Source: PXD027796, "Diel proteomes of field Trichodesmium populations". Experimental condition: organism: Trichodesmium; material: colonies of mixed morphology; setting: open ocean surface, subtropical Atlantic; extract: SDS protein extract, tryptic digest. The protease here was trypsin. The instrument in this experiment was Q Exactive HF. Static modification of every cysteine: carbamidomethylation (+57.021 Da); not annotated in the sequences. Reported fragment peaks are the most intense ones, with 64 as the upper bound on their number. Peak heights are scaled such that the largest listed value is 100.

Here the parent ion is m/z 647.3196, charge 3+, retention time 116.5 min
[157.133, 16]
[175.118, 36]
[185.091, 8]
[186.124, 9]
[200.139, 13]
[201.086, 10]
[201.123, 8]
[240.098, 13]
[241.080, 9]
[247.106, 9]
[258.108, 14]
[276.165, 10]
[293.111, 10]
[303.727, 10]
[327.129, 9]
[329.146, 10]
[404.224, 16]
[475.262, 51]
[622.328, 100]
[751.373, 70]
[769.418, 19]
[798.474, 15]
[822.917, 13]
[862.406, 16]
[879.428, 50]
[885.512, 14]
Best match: AKQLAEQYEQEFAQTR
How sure: 99%
PTMs: none | Calculated monoisotopic mass: 1938.9436 Da | Mass error: -3.4 ppm | Backbone bonds with an ion: 9 of 15 | Neutral mass: 1938.937 Da | Order not shown by the fragments: A1-K2, Q3-Q7, Y8-E9
Interpreted peaks:
y5	622.328
y6	751.373
y4	475.262
y7	879.428
y1	175.118
b7	769.418
y3	404.224
y7-NH3	862.406
internal EQ	258.108
internal EQ-H2O	240.098
b2	200.139
internal YE	293.111
internal AEQ	329.146
y2	276.165
internal AE	201.086